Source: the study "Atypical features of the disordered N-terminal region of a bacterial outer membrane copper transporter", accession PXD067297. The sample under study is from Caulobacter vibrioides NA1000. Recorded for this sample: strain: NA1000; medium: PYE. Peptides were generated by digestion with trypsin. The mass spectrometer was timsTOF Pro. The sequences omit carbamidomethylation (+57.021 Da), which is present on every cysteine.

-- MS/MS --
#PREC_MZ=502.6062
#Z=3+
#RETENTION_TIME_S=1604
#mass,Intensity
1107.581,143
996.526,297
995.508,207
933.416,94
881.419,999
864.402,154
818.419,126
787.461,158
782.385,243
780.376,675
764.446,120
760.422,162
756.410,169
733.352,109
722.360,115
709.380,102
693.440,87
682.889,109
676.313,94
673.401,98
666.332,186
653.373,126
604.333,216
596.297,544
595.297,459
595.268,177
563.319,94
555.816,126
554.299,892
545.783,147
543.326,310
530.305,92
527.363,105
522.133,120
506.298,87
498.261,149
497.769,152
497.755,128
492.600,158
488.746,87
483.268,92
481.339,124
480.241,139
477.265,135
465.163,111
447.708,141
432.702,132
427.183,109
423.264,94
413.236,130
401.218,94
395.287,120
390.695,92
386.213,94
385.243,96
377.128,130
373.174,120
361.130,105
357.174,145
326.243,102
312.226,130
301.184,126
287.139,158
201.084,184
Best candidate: AEVVILTNAPEHGR
Conf.: very strong, 99%
PTMs: none; Molecular formula: C65H108N20O21; Monoisotopic mass: 1504.7998 Da; Matched intensity: 42%; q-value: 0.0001; Protein: HAD family hydrolase (CCNA_02548, A0A0H3CA24); Residues whose order the peaks leave open: A1-E2, P10-R14
Annotated peaks: 595.297 -> y5+, 666.332 -> y6+, 780.376 -> y7+, 390.695 -> y7++, 881.419 -> y8+, 497.755 -> y9++, 1107.581 -> y10+, 554.299 -> y10++, 653.373 -> y12++, 201.084 -> b2+, 864.402 -> y8-NH3+, 432.702 -> y8-NH3++, 488.746 -> y9-H2O++, 545.783 -> y10-NH3++, 709.380 -> y13-NH3++, 312.226 -> internal VVI, 326.243 -> internal VIL, 498.261 -> y9++ isotope